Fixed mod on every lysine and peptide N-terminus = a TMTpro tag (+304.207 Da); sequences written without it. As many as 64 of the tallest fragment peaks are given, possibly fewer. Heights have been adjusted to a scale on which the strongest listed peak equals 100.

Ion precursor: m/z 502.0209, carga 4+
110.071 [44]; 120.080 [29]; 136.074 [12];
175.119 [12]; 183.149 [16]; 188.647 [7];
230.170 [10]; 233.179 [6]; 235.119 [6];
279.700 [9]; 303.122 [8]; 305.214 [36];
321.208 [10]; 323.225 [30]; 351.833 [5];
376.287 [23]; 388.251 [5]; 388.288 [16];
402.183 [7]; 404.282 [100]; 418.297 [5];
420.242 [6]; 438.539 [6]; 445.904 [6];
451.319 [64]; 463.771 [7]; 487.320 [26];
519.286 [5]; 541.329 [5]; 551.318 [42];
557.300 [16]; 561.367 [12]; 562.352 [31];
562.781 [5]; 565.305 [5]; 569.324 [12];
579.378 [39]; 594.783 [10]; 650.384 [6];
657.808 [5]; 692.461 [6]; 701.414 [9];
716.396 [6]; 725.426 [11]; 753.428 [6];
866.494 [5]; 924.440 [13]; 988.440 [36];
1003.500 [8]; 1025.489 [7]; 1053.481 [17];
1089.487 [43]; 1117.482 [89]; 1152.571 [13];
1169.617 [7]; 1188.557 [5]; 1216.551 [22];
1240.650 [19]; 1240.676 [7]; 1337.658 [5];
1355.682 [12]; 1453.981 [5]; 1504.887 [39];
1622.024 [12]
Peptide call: VM[Oxidation]VDANEVPIQK, carrying a calcium ion in place of two protons (+37.947 Da) at an undetermined site
Match probability: 90%
Could also be: none
Organism: Mus musculus
Precursor neutral mass: 2004.054 Da
Explained peaks:
110.071 [44] ?; 120.080 [29] ?; 136.074 [12] ?;
175.119 [12] ?; 183.149 [16] ?; 188.647 [7] ?;
230.170 [10] ?; 233.179 [6] ?; 235.119 [6] ?;
279.700 [9] ?; 303.122 [8] ?; 305.214 [36] whole tag;
321.208 [10] ?; 323.225 [30] ?; 351.833 [5] ?;
376.287 [23] a1; 388.251 [5] ?; 388.288 [16] ?;
402.183 [7] ?; 404.282 [100] b1; 418.297 [5] ?;
420.242 [6] ?; 438.539 [6] ?; 445.904 [6] ?;
451.319 [64] y1; 463.771 [7] ?; 487.320 [26] b2-CH4SO;
519.286 [5] y6-H2O²⁺; 541.329 [5] ?; 551.318 [42] b2;
557.300 [16] ?; 561.367 [12] y2-H2O; 562.352 [31] y2-NH3;
562.781 [5] ?; 565.305 [5] ?; 569.324 [12] ?;
579.378 [39] y2; 594.783 [10] ?; 650.384 [6] b3;
657.808 [5] ?; 692.461 [6] y3; 701.414 [9] b4-CH4SO;
716.396 [6] ?; 725.426 [11] ?; 753.428 [6] ?;
866.494 [5] ?; 924.440 [13] ?; 988.440 [36] ?;
1003.500 [8] ?; 1025.489 [7] ?; 1053.481 [17] b7-CH4SO;
1089.487 [43] a7; 1117.482 [89] b7; 1152.571 [13] ?;
1169.617 [7] y7; 1188.557 [5] a8; 1216.551 [22] b8;
1240.650 [19] y8; 1240.676 [7] ?; 1337.658 [5] y9-H2O;
1355.682 [12] y9; 1453.981 [5] ?; 1504.887 [39] ?;
1622.024 [12] ?

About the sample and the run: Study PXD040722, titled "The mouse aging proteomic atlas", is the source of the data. Species of origin: Mus musculus. Conditions of this sample: strain: C57BL/6J; genotype: wild type; mixed in run: ages 6, 15, 24 and 30 months. Digestion: trypsin. Instrument = Orbitrap Fusion Lumos.